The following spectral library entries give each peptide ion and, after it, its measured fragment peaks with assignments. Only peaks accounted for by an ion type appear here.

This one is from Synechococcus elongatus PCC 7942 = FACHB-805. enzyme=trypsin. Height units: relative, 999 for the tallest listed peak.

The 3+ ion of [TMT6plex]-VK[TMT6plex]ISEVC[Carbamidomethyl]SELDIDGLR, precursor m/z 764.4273
158.093: 122 <y1-NH3>
175.119: 568 <y1>
230.170: 999 <whole tag>
329.239: 75 <b1>
345.225: 570 <y3>
443.811: 71 <b4(2+)>
508.332: 227 <b5(2+)>
557.866: 96 <b6(2+)>
573.336: 228 <y5>
745.919: 109 <b9(2+)>
801.448: 67 <y7>
859.974: 166 <b11(2+)>
1017.524: 90 <y9>
1177.550: 92 <y10>
P(correct): 99%

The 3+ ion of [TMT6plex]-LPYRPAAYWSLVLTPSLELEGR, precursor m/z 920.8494
136.076: 319 <immonium Y>
141.102: 79 <internal PA-CO>
158.093: 88 <y1-NH3>
159.092: 342 <immonium W>
169.097: 97 <internal PA>
173.129: 92 <internal SL-CO>
175.119: 252 <y1>
185.092: 68 <internal PS>
201.124: 121 <internal SL>
215.139: 66 <internal LT>
230.170: 999 <whole tag>
232.141: 200 <y2>
315.260: 178 <a1>
343.255: 307 <b1>
427.219: 71 <internal PSLE>
474.268: 104 <y4>
674.375: 109 <b9(2+)>
708.884: 83 <b10-H2O(2+)>
717.891: 334 <b10(2+)>
765.426: 75 <b11-H2O(2+)>
774.433: 296 <b11(2+)>
803.428: 96 <y7>
823.967: 232 <b12(2+)>
880.510: 64 <b13(2+)>
883.449: 85 <y8-NH3>
900.479: 456 <y8>
1001.527: 176 <y9>
1114.611: 280 <y10>
1209.644: 107 <y21(2+)>
1210.148: 177 <y21(2+) 13C>
1213.681: 139 <y11>
1413.801: 72 <y13>
1434.772: 65 <b10>
P(correct): 99%

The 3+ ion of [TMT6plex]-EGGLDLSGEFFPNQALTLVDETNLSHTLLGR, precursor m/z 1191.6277
110.072: 84 <immonium H>
120.081: 999 <immonium F>
175.119: 150 <y1>
184.108: 70 <internal PN-CO>
187.072: 105 <internal GE>
187.144: 67 <internal LT-CO>
212.103: 415 <internal PN>
215.139: 90 <internal LT>
230.170: 286 <whole tag>
232.141: 164 <y2>
243.109: 71 <internal NQ>
274.103: 111 <internal SGE>
340.162: 619 <internal PNQ>
345.225: 116 <y3>
359.213: 123 <b1>
411.199: 334 <internal PNQA>
458.309: 97 <y4>
524.283: 79 <internal PNQAL>
559.356: 147 <y5>
586.340: 146 <b4>
696.415: 145 <y6>
701.367: 788 <b5>
783.447: 217 <y7>
814.451: 353 <b6>
896.532: 85 <y8>
901.483: 238 <b7>
958.505: 222 <b8>
1010.575: 118 <y9>
1059.552: 164 <a9>
1087.548: 899 <b9>
1111.623: 185 <y10>
1206.620: 189 <a10>
1222.653: 68 <y11-H2O>
1234.616: 770 <b10>
1240.665: 319 <y11>
1353.690: 235 <a11>
1355.693: 533 <y12>
1381.685: 870 <b11>
1454.761: 390 <y13>
1567.845: 237 <y14>
1668.894: 340 <y15>
1781.979: 155 <y16>
1782.981: 244 <y16 13C>
1853.016: 99 <y17>
1854.020: 154 <y17 13C>
2192.172: 67 <y20>
2193.178: 148 <y20 13C>
P(correct): 99%